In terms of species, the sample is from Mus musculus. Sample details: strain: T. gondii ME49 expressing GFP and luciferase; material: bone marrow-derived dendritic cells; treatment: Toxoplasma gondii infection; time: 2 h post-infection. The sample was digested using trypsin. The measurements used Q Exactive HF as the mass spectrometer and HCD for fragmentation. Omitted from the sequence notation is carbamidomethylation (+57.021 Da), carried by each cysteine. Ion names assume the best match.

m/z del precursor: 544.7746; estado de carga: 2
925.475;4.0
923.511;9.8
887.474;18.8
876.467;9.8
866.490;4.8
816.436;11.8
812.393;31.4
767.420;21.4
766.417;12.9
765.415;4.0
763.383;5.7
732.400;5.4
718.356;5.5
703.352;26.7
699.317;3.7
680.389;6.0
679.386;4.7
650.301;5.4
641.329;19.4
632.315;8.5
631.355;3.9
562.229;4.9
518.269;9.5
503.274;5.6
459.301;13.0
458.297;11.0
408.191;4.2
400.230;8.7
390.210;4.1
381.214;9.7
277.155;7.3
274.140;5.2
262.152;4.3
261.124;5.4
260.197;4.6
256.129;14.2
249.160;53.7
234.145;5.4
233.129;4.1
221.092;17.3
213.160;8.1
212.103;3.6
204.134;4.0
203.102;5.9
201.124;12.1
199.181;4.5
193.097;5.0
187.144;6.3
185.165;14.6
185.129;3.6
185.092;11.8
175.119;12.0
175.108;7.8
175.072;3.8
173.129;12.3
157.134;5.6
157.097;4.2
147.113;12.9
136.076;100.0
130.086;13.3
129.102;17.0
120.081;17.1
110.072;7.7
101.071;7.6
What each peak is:
y1	147.11
y2	234.15
y3	381.21
y5	641.33
y7	812.39
y8	925.48
b2	277.16
y1-H2O	129.10
y1-NH3	130.09
a2	249.16
internal-PYF	408.19
Imm-F	120.08
Imm-Y	136.08
Best candidate: YIGNPYFSK
Est. probability: 0.99
Molecular formula: C53H73N11O14
Mass error: +0.7 ppm